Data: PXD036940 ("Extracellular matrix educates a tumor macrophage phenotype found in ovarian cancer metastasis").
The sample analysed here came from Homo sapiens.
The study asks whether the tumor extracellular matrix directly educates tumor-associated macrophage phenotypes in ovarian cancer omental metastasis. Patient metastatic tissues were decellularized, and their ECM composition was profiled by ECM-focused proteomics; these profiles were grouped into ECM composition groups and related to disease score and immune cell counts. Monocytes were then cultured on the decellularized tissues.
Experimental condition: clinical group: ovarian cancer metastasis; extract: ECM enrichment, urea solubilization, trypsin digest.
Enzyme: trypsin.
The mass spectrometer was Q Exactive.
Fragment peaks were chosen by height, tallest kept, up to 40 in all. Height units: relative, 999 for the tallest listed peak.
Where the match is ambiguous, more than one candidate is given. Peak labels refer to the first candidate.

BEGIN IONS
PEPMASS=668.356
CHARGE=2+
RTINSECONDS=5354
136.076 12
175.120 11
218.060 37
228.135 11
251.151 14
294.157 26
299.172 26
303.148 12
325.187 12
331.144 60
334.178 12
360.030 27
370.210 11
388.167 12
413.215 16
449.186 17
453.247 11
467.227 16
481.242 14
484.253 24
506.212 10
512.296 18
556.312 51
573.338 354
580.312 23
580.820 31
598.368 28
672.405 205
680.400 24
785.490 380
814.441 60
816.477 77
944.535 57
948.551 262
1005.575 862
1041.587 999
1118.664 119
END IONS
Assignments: 175.120 -> y1, 573.338 -> y5, 672.405 -> y6, 785.490 -> y7, 948.551 -> y8, 1005.575 -> y9, 1118.664 -> y10, 218.060 -> b2, 331.144 -> b3, 388.167 -> b4, 556.312 -> y5-NH3, 303.148 -> a3, 228.135 -> internal-GLG, 334.178 -> internal-LGY, 136.076 -> Y immonium
Top hit: C(cam)GLGYLVPSLTR (confidence 99%)
Mods: carbamidomethylation on C1; Molecular formula: C59H98N16O17S; Calculated mass: 1334.7017 Da; Intensity explained: 61%; Cleavages seen: 7 of 11; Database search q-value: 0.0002; Source protein: Endogenous retroviral envelope protein HEMO (ERVMER34-1, Q9H9K5); Observed mass: 1334.697 Da; Order not shown by the fragments: C1-G2, P8-T11